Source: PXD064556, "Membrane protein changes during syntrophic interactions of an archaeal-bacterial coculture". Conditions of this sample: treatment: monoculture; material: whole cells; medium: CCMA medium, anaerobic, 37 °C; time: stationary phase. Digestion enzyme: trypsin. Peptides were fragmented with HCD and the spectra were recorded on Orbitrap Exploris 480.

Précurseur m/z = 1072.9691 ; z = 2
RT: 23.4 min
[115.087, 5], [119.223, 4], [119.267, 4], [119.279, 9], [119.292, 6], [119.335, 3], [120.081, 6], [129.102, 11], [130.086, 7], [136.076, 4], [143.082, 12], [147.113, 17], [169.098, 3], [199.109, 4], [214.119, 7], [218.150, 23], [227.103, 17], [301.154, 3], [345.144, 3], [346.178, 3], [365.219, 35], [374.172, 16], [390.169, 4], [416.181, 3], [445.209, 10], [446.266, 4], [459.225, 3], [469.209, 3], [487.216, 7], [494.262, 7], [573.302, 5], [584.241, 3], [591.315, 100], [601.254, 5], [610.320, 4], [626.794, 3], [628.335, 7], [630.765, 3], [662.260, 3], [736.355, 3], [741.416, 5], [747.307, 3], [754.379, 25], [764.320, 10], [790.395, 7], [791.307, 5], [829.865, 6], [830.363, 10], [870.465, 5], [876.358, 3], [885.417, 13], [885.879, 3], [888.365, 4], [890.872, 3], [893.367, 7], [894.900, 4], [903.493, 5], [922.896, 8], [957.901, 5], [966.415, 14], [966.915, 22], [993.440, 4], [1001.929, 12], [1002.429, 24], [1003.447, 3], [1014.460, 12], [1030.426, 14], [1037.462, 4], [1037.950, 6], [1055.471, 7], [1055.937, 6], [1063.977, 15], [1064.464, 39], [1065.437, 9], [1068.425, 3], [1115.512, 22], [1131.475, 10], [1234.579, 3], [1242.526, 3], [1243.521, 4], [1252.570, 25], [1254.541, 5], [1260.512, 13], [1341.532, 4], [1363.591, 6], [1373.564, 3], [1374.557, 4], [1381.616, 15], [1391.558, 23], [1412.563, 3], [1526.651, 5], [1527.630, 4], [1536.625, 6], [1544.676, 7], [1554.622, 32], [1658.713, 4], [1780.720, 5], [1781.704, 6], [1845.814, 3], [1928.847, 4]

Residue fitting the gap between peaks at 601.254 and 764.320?
Taking the difference yields 163.066, in agreement with tyrosine (Y), residue mass 163.063.

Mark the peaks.
147.113 = y1, 218.150 = y2, 365.219 = y3, 494.262 = y4, 591.315 = y5, 754.379 = y6, 885.417 = y7, 1014.460 = y8, 1115.512 = y9, 1252.570 = y10, 626.794 = y10++, 1381.616 = y11, 1544.676 = y12, 1658.713 = y13, 829.865 = y13++, 922.896 = y15++, 966.415 = y16++, 1001.929 = y17++, 143.082 = b2, 214.119 = b3, 301.154 = b4, 487.216 = b6, 601.254 = b7, 764.320 = b8, 893.367 = b9, 1030.426 = b10, 1131.475 = b11, 1260.512 = b12, 630.765 = b12++, 1391.558 = b13, 1554.622 = b14, 1780.720 = b16, 129.102 = y1-H2O, 130.086 = y1-NH3, 573.302 = y5-H2O, 1363.591 = y11-H2O, 1526.651 = y12-H2O, 885.879 = y14-NH3++, 957.901 = y16-NH3++, 469.209 = b6-H2O, 1536.625 = b14-H2O, 115.087 = a2, 459.225 = a6, 1002.429 = a10, 1064.464 = precursor-NH3++, 199.109 = internal-PE-CO, 227.103 = internal-PE, 345.144 = internal-ASGE, 374.172 = internal-PEF, 390.169 = internal-YPE, 445.209 = internal-PEFA, 120.081 = imm. F, 136.076 = imm. Y, 830.363 = y13++ 13C, 966.915 = y16++ 13C

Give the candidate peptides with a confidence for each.
AAASGENYEHTEMYPEFAK
Estimated probability: 99%

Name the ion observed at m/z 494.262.
The signal at m/z 494.262 is annotated y4: the last 4 residues (EFAK), charge 1+.

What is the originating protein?
Rubrerythrin (MMP0633, Q6LZJ4, Methanococcus maripaludis), residues 91 to 109.

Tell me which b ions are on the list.
b2, b3, b4, b6, b7, b8, b9, b10, b11, b12, b13, b14 and b16.

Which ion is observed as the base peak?
That peak, m/z 591.315, is y5: the last 5 residues (PEFAK), charge 1+.